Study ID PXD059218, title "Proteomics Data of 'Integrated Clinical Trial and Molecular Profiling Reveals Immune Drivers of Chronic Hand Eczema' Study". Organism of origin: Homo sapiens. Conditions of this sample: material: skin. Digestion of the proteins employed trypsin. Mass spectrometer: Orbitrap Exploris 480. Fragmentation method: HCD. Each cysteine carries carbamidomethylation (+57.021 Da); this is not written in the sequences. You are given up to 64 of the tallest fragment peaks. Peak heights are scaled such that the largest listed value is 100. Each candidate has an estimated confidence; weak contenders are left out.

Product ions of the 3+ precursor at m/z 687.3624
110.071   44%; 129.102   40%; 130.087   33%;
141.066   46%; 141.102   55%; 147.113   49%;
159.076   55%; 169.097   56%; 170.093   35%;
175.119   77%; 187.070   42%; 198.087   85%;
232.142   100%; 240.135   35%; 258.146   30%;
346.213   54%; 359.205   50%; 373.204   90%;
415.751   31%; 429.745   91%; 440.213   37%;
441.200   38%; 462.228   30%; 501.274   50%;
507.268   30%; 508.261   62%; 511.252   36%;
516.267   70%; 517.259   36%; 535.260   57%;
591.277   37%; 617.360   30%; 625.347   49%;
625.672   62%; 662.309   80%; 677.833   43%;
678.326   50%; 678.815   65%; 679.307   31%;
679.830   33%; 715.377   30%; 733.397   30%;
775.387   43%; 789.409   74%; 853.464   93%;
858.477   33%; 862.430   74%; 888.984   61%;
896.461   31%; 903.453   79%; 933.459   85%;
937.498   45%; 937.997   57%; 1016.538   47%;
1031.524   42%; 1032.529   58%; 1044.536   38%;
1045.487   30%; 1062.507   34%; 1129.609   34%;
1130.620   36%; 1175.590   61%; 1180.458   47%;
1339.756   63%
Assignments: 110.07 is immonium H; 129.10 is y1-H2O; 130.09 is y1-NH3; 147.11 is y1; 159.08 is a2; 187.07 is b2; 240.14 is int(PAA); 258.15 is y2-NH3; 346.21 is y3; 535.26 is int(PAAASH); 617.36 is y6; 789.41 is y8; 853.46 is y17^2; 888.98 is y18^2; 903.45 is y9; 937.50 is y19^2; 938.00 is y19^2 13C; 1016.54 is y10; 1044.54 is b11; 1129.61 is y11; 1130.62 is y11 13C; 1339.76 is y13
Candidates:
1. ADPAAASHPLLLNGDATVAQK - confident, 99%
Elemental formula: C89H146N26O30
Share of listed intensity explained: 34%
Cleavages seen: 11 of 20
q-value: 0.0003
Protein match: Interferon-induced GTP-binding protein Mx1 (MX1, P20591)
Residues: 11-31
Precursor neutral mass: 2059.065 Da
Stretches of unproven order: A1-D2, A5-H8, P9-L10, G14-D15, A16-V18, A19-Q20